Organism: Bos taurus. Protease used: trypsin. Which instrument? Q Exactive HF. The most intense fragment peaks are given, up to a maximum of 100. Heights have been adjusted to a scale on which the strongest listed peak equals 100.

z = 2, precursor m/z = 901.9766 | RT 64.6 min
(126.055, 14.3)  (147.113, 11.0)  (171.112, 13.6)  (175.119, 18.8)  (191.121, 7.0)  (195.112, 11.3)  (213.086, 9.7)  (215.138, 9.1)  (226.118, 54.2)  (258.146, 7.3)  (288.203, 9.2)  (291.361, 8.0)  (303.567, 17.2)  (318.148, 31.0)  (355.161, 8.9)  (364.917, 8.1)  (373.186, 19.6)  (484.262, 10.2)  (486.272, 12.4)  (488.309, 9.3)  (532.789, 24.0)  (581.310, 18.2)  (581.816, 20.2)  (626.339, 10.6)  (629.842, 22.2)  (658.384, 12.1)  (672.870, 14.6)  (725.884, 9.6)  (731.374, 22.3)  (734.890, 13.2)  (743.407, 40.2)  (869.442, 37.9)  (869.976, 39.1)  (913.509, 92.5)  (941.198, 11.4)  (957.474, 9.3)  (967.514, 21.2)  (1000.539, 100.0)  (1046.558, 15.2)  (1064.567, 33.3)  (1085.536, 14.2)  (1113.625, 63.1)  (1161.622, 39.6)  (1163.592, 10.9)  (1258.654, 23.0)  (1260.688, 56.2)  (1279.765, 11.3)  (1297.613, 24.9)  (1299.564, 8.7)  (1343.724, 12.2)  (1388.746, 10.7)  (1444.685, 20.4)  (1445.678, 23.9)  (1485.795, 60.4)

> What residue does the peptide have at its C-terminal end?
The residue is arginine (R).

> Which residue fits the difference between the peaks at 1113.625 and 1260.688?
Gap 147.063: phenylalanine (F), residue mass 147.068.

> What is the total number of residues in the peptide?
It contains 16 residues.

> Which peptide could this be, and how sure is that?
LGM(+15.99)PQFLSPEAQSLLR - 0.99

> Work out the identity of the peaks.
171.112 b2, 175.119 y1, 226.118 internal PQ, 288.203 y2, 318.148 b3, 373.186 internal PQF, 486.272 internal PQFL, 734.890 y13-NH3^2+, 743.407 y13^2+, 869.976 parent-CH4SO^2+, 913.509 y8, 1000.539 y9, 1113.625 y10, 1260.688 y11, 1297.613 b12-H2O, 1388.746 y12, 1485.795 y13